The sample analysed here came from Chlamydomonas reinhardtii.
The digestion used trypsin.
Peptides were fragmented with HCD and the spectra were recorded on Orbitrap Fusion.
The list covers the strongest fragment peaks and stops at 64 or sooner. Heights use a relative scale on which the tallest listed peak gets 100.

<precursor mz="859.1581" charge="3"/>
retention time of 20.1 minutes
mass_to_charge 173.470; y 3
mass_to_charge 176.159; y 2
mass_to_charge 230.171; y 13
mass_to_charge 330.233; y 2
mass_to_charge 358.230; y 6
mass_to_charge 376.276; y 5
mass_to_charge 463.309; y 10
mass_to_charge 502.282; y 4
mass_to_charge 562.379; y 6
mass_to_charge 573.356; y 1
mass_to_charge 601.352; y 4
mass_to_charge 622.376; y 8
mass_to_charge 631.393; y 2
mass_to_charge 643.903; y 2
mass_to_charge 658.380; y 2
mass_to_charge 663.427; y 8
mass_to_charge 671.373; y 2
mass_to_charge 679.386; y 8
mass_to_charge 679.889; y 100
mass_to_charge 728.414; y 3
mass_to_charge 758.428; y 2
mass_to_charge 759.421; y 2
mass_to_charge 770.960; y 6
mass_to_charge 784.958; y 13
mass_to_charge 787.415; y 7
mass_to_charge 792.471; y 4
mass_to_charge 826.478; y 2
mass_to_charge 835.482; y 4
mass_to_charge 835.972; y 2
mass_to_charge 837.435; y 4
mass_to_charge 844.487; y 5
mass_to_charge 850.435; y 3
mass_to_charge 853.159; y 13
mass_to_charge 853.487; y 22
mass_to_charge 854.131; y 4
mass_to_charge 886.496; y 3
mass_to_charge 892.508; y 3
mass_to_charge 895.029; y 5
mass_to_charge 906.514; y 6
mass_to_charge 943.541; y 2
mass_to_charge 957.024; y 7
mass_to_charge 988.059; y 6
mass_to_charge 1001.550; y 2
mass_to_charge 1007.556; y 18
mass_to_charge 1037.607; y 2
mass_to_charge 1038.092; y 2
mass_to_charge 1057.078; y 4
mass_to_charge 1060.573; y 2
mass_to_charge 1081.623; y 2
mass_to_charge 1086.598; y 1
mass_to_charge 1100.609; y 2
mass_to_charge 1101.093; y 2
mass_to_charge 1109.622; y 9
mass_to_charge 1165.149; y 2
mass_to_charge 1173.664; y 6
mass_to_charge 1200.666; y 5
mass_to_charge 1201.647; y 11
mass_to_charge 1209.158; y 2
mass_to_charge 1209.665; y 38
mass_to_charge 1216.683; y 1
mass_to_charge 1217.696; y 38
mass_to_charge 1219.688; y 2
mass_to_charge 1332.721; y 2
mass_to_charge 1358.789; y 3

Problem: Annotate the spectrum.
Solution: 376.276 -> y1, 463.309 -> y2, 562.379 -> y3, 663.427 -> y4, 792.471 -> y5, 906.514 -> y6, 1007.556 -> y7, 1217.696 -> y9, 1332.721 -> y10, 895.029 -> y12(2+), 988.059 -> y14(2+), 1037.607 -> y15(2+), 1109.622 -> y17(2+), 358.230 -> b1, 502.282 -> b3, 601.352 -> b4, 658.380 -> b5, 787.415 -> b6, 886.496 -> b7, 622.376 -> b8(2+), 1358.789 -> b9, 679.889 -> b9(2+), 728.414 -> b10(2+), 784.958 -> b11(2+), 835.482 -> b12(2+), 892.508 -> b13(2+), 957.024 -> b14(2+), 1057.078 -> b16(2+), 1100.609 -> b17(2+), 1200.666 -> y9-NH3, 671.373 -> b9-NH3(2+), 826.478 -> b12-H2O(2+), 330.233 -> a1, 573.356 -> a4, 759.421 -> a6, 853.159 -> precursor-H2O(3+), 853.487 -> precursor-NH3(3+), 230.171 -> cleaved tag

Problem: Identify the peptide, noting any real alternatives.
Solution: (+229.16)-QGSVGEVK(+229.16)DPITNETVSK(+229.16) - very high, 99%

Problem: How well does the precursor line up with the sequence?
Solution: The expected m/z is 859.1564, making the error +2.0 ppm.

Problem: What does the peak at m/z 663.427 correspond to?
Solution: The annotation at m/z 663.427 is y4, which stands for the last 4 residues (TVSK), charge 1+.